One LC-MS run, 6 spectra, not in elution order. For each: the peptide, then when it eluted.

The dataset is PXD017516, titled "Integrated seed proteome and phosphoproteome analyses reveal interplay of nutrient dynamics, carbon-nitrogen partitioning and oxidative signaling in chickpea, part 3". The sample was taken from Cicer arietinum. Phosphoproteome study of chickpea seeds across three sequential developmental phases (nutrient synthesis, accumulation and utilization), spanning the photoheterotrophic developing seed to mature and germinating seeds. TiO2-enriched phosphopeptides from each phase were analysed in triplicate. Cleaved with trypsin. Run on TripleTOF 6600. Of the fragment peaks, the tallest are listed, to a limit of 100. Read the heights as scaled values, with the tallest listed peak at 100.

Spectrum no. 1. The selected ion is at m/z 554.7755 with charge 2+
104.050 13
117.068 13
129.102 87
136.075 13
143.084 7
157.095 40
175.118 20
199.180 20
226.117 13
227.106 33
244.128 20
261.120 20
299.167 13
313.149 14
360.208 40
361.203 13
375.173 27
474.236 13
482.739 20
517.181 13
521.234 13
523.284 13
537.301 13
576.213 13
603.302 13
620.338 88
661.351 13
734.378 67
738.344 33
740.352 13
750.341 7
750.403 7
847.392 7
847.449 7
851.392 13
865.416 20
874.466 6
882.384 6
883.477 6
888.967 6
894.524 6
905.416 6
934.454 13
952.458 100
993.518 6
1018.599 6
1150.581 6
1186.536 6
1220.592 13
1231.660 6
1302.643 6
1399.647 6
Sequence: GVSMNPYVNK
ID confidence: secure, 99%
Explained peaks: 952.458 [y8], 620.338 [y5], 129.102 [a2], 734.378 [y6], 157.095 [b2], 375.173 [b4], 244.128 [b3], 261.120 [int PY], 865.416 [y7], 104.050 [imm. M], 136.075 [imm. Y], 226.117 [b3-H2O], 523.284 [y4], 603.302 [y5-NH3], 934.454 [y8-H2O]
Retention time: 21.8 min

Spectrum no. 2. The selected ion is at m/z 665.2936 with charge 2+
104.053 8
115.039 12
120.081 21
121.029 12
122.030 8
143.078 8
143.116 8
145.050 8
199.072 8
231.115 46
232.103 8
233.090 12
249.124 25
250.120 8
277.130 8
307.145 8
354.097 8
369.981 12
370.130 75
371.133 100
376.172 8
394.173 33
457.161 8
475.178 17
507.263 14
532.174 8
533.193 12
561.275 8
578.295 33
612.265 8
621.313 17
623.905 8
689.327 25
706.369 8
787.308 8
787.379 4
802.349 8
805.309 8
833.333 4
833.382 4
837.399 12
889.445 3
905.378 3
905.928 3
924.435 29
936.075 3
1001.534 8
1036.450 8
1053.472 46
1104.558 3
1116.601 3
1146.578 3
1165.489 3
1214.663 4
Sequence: EFESMQALSC(cam)K
ID confidence: secure, 99%
Explained peaks: 1053.472 [y9], 394.173 [y3], 578.295 [y5], 924.435 [y8], 249.124 [a2], 689.327 [y6-NH3], 120.081 [imm. F], 475.178 [b4-H2O], 507.263 [y4], 837.399 [y7], 104.053 [imm. M], 307.145 [y2], 376.172 [y3-H2O], 561.275 [y5-NH3], 706.369 [y6], 805.309 [b7-H2O], 1036.450 [y9-NH3], 1165.489 [b10-H2O]
Retention time: 25.5 min

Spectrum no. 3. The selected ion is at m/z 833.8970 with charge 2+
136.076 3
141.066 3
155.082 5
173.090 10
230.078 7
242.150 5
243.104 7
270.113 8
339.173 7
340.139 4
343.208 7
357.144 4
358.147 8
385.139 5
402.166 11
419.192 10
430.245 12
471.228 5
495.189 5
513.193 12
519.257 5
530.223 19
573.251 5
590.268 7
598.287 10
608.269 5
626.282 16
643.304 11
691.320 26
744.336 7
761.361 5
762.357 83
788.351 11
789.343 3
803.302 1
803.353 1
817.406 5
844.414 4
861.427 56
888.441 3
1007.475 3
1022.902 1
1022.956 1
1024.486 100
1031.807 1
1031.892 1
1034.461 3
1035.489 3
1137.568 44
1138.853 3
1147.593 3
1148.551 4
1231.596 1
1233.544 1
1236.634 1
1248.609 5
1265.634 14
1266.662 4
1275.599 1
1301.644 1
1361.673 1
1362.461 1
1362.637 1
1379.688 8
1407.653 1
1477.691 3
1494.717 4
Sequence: ATDNQLYVATC(cam)SPAR
ID confidence: secure, 99%
Explained peaks: 1024.486 [y9], 762.357 [y7], 861.427 [y8], 1137.568 [y10], 691.320 [y6], 530.223 [b5], 626.282 [b6-NH3], 1265.634 [y11], 430.245 [y4], 513.193 [b5-NH3], 402.166 [b4], 643.304 [b6], 788.351 [b7-H2O], 173.090 [b2], 270.113 [b3-H2O], 1379.688 [y12], 744.336 [y7-H2O], 230.078 [int DN], 343.208 [y3], 590.268 [y5], 1248.609 [y11-NH3], 155.082 [b2-H2O], 242.150 [int QL], 385.139 [b4-NH3], 519.257 [int NQLY], 573.251 [y5-NH3], 1494.717 [y13], 844.414 [y8-NH3], 789.343 [b7-NH3], 136.076 [imm. Y], 1007.475 [y9-NH3], 1477.691 [y13-NH3], 1361.673 [y12-H2O], 1362.637 [y12-NH3]
Retention time: 23.1 min

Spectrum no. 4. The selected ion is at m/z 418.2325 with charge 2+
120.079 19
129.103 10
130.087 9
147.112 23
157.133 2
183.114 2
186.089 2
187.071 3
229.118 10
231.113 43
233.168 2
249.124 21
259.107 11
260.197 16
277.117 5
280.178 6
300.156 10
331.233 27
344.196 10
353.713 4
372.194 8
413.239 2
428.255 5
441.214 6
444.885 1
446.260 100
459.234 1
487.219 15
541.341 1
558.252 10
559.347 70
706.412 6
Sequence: EFIDALK
ID confidence: secure, 99%
Explained peaks: 446.260 [y4], 559.347 [y5], 331.233 [y3], 147.112 [y1], 249.124 [a2], 120.079 [imm. F], 260.197 [y2], 487.219 [b4-H2O], 259.107 [b2-H2O], 229.118 [int ID], 300.156 [int IDA], 558.252 [b5-H2O], 129.103 [y1-H2O], 130.087 [y1-NH3], 372.194 [b3-H2O], 706.412 [y6], 280.178 [y5++], 428.255 [y4-H2O], 277.117 [b2], 353.713 [y6++], 187.071 [int DA], 413.239 [int IDAL], 541.341 [y5-H2O]
Retention time: 27.2 min

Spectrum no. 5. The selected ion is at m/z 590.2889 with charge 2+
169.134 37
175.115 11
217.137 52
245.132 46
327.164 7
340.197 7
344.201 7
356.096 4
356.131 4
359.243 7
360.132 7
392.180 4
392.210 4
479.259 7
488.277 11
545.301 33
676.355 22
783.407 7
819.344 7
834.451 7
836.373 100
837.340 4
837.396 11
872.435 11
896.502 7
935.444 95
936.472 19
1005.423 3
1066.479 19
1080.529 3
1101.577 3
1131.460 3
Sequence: LMVC(cam)MGEALR
ID confidence: secure, 99%
Explained peaks: 836.373 [y7], 935.444 [y8], 217.137 [a2], 245.132 [b2], 545.301 [y5], 676.355 [y6], 1066.479 [y9], 488.277 [y4], 344.201 [b3], 359.243 [y3], 819.344 [y7-NH3]
Retention time: 28.9 min

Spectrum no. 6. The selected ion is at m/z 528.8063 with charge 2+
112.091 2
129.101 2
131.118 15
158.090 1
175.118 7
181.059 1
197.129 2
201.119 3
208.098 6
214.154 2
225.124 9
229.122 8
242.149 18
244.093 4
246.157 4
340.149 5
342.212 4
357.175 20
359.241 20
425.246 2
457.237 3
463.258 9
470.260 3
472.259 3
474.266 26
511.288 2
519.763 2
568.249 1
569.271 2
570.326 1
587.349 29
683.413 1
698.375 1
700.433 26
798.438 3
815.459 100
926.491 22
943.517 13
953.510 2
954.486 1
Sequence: LQDLLDIAR
ID confidence: secure, 99%
Explained peaks: 815.459 [y7], 587.349 [y5], 474.266 [y4], 700.433 [y6], 926.491 [y8-NH3], 357.175 [b3], 359.241 [y3], 242.149 [b2], 943.517 [y8], 463.258 [y8-H2O++], 225.124 [b2-NH3], 229.122 [y4-NH3++], 175.118 [y1], 340.149 [b3-NH3], 244.093 [int QD], 246.157 [y2], 342.212 [y3-NH3], 457.237 [y4-NH3], 472.259 [y8++], 470.260 [b4], 798.438 [y7-NH3], 214.154 [a2], 158.090 [y1-NH3], 570.326 [y5-NH3], 683.413 [y6-NH3], 698.375 [b6]
Retention time: 31.5 min